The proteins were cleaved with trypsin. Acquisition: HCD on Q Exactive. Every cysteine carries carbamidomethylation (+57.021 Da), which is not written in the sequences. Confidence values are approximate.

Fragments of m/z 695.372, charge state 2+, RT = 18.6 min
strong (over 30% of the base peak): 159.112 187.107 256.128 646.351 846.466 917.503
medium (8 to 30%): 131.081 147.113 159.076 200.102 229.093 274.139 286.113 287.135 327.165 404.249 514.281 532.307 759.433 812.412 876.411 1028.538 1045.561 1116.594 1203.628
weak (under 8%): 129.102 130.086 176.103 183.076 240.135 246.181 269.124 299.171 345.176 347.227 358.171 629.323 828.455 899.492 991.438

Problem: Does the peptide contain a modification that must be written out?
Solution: The answer is no.

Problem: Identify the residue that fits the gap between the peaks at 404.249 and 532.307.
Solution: Peak-to-peak difference 128.058; matches glutamine (Q), residue mass 128.059.

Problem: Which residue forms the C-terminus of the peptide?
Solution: It is lysine (K).

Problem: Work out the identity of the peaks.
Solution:
147.113  y1 +K
246.181  y2 +V
347.227  y3 +T
404.249  y4 +G
532.307  y5 +Q
646.351  y6 +N
759.433  y7 +L
846.466  y8 +S
917.503  y9 +A
1045.561  y10 +Q
1116.594  y11 +A
1203.628  y12 +S
187.107  b2 +SV
274.139  b3 +S
345.176  b4 +A
129.102  y1-H2O
130.086  y1-NH3
629.323  y6-NH3
828.455  y8-H2O
899.492  y9-H2O
1028.538  y10-NH3
514.281  y10-H2O++
256.128  b3-H2O
327.165  b4-H2O
159.112  a2
131.081  internal-SA-CO
159.076  internal-SA
200.102  internal-AQ
269.124  internal-SAQ-H2O
287.135  internal-SAQ
358.171  internal-SAQA

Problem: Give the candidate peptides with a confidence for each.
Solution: SVSAQASLNQGTVK
Est. probability: 0.99